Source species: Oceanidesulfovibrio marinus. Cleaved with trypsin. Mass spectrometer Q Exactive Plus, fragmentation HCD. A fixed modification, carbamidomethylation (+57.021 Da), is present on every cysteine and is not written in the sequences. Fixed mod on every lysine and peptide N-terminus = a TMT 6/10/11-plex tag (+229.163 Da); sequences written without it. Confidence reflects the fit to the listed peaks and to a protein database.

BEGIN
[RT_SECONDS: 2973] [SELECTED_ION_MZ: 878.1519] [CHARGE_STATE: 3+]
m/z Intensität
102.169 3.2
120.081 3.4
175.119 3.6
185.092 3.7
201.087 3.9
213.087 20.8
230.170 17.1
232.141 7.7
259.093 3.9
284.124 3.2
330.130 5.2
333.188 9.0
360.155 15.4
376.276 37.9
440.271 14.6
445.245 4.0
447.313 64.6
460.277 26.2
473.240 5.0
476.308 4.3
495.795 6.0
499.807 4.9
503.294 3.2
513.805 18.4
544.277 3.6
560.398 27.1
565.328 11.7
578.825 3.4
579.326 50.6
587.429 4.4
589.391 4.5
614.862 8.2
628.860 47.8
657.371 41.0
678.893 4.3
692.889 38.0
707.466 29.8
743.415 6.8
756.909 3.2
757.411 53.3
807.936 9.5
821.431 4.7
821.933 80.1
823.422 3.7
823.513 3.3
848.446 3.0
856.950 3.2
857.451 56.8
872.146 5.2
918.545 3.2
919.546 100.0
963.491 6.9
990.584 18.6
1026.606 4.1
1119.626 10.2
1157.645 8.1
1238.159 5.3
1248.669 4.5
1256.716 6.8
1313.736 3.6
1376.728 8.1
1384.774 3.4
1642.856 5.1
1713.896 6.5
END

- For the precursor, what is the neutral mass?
  The value is 2631.434 Da, the product of (m/z − 1.00728) and 3.

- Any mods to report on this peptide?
  None to report.

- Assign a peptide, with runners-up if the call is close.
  {"KYEFMVGAEEAPDFLAK": "99%"}

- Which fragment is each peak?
  - 120.081: immonium F
- 185.092: internal-PD-CO
- 201.087: internal-AE
- 213.087: internal-PD
- 230.170: intact tag
- 259.093: internal-EE
- 284.124: internal-APD
- 330.130: internal-AEE
- 360.155: internal-PDF
- 376.276: y1
- 440.271: b3++
- 447.313: y2
- 460.277: y6++
- 473.240: internal-PDFL
- 495.795: y7++
- 513.805: b4++
- 544.277: internal-PDFLA
- 560.398: y3
- 579.326: b5++
- 587.429: b1
- 628.860: b6++
- 657.371: b7++
- 692.889: b8++
- 707.466: y4
- 757.411: b9++
- 821.933: b10++
- 848.446: b11-H2O++
- 857.451: b11++
- 872.146: parent-H2O+++
- 919.546: y6
- 963.491: b13++
- 990.584: y7
- 1026.606: b4
- 1119.626: y8
- 1157.645: b5
- 1248.669: y9
- 1256.716: b6
- 1313.736: b7
- 1376.728: y11
- 1384.774: b8
- 1642.856: b10
- 1713.896: b11

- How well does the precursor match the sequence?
  Calc. m/z 878.1482, error +4.2 ppm.

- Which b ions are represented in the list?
  b1, b3, b4, b5, b6, b7, b8, b9, b10, b11 and b13.